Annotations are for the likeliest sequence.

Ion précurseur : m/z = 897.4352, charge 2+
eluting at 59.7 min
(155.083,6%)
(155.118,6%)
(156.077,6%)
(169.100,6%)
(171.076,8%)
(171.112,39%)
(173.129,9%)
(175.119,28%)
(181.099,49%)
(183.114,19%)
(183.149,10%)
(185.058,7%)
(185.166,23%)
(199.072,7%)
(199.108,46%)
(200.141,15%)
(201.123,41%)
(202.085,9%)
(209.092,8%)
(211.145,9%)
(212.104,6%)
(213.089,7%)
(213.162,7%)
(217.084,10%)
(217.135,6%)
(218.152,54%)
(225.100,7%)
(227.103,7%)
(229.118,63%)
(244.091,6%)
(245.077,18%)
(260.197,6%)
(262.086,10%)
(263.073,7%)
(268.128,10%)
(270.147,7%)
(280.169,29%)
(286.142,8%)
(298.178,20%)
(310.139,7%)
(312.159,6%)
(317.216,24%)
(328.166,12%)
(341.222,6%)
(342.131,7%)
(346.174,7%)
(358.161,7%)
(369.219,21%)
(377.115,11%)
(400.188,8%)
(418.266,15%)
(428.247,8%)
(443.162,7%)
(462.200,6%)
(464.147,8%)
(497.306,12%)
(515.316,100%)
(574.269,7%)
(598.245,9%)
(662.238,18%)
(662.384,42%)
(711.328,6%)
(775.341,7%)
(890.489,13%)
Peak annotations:
218.152  y2
317.216  y3
418.266  y4
515.316  y5
662.384  y6
890.489  y8
229.118  b2
358.161  b3
200.141  y2-H2O
497.306  y5-H2O
201.123  a2
328.166  int FPT-H2O
342.131  int DEP
346.174  int FPT
377.115  int NM[+15.9949]D
Peptide call: IDEPTSNM[+15.9949]DIFPTVAK (0.99)
Modified residues: oxidation on M8
Theoretical neutral mass: 1792.8553 Da
Mass error: +0.3 ppm
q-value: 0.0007
Taxon: Homo sapiens

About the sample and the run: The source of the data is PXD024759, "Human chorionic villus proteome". Organism of origin: Homo sapiens. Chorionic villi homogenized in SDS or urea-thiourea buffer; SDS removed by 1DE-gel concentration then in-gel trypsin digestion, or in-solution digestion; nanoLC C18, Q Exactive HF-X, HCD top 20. The sample: material: chorionic villus. Cleaved with trypsin.